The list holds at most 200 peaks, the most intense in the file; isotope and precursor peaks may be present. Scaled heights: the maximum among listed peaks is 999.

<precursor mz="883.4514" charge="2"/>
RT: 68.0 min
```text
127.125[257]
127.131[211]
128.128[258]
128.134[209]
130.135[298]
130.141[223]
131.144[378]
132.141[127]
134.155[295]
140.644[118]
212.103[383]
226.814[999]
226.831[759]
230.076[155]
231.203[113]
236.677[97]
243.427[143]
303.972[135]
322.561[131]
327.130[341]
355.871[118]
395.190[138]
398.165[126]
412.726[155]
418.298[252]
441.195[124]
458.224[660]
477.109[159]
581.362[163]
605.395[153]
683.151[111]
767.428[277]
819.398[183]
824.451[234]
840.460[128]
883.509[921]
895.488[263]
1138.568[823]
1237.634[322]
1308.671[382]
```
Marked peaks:
458.224 → y(4)
418.298 → b(1) +[+304.2071]-I
581.362 → b(2) +Y
767.428 → b(4) +GE
824.451 → b(5) +G
895.488 → b(6) +A
1138.568 → b(8) +QD
1237.634 → b(9) +V
1308.671 → b(10) +A
441.195 → y(4)-NH3
212.103 → internal PN
230.076 → internal ND
327.130 → internal PND
398.165 → internal APND
127.125 → reporter ion
127.131 → reporter ion
128.128 → reporter ion
128.134 → reporter ion
130.135 → reporter ion
130.141 → reporter ion
131.144 → reporter ion
132.141 → reporter ion
134.155 → reporter ion
Putative IDs: {"[+304.2071]-IYGEGAQDVAPNDI": "99%"}
Mods: a TMTpro tag on the N-terminus; Elemental formula: C71[13C]7H121N17[15N]2O27; Error: +1.6 ppm; Explained intensity: 60%; Bonds covered: 8 of 13; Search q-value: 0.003; Measured neutral mass: 1764.888 Da; Residues the ladder does not order: G3-E4, Q7-D8, P11-I14

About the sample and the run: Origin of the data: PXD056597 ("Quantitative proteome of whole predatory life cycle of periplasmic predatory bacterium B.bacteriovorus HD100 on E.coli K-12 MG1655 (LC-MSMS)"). Derived from Bdellovibrio bacteriovorus HD100. Recorded for this sample: strain: HD100 and K-12 MG1655; material: cell pellet; genotype: wild type; medium: Ca/HEPES buffer. Digestion enzyme: trypsin. Instrument used: Orbitrap Fusion Lumos.